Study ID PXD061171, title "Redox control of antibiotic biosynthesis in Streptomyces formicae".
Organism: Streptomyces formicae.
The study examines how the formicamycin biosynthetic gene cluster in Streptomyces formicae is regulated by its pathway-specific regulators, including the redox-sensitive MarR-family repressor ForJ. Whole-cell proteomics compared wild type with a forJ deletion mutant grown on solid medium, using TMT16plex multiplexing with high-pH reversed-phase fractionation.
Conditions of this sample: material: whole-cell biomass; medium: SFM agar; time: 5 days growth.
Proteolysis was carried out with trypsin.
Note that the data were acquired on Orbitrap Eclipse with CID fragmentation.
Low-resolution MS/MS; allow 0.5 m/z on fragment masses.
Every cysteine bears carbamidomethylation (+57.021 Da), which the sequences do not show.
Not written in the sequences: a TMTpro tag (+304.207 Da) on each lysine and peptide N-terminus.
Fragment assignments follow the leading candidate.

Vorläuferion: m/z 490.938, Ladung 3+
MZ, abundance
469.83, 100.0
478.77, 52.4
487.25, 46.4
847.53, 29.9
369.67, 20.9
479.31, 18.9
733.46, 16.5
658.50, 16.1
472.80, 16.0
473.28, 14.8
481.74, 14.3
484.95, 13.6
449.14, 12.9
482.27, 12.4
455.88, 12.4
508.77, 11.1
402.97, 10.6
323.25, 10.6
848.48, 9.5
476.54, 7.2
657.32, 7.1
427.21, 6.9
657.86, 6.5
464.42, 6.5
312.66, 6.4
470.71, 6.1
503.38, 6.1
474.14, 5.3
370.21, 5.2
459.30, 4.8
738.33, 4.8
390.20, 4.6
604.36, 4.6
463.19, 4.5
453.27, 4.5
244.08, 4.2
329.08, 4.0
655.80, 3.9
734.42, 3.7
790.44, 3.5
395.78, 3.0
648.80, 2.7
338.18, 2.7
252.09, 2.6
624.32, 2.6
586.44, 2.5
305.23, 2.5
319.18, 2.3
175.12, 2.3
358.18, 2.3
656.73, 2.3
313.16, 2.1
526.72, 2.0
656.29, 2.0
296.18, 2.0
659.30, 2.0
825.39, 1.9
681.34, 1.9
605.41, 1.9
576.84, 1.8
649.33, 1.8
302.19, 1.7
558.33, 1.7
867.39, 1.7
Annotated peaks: 175.12 is y1+ +R; 319.18 is y3+ +SG; 390.20 is y4+ +A; 487.25 is y5+ +P; 624.32 is y6+ +H; 312.66 is y6++; 681.34 is y7+ +G; 738.33 is y8+ +G; 369.67 is y8++; 867.39 is y9+ +E; 484.95 is y10++ +T; 503.38 is b2+ +VV; 604.36 is b3+ +T; 733.46 is b4+ +E; 790.44 is b5+ +G; 847.53 is b6+ +G; 586.44 is b3-H2O+; 605.41 is b3+ M+1; 734.42 is b4+ M+1; 848.48 is b6+ M+1
Ranked matches:
1. VVTEGGHPASGR, probability 0.99
Modified residues: only the fixed ones | Theoretical neutral mass: 1469.7911 Da | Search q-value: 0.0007 | From protein: DNA-directed RNA polymerase subunit beta' (rpoC, A0ABY3WDV2) | Location: 1181-1192 | Observed mass: 1469.792 Da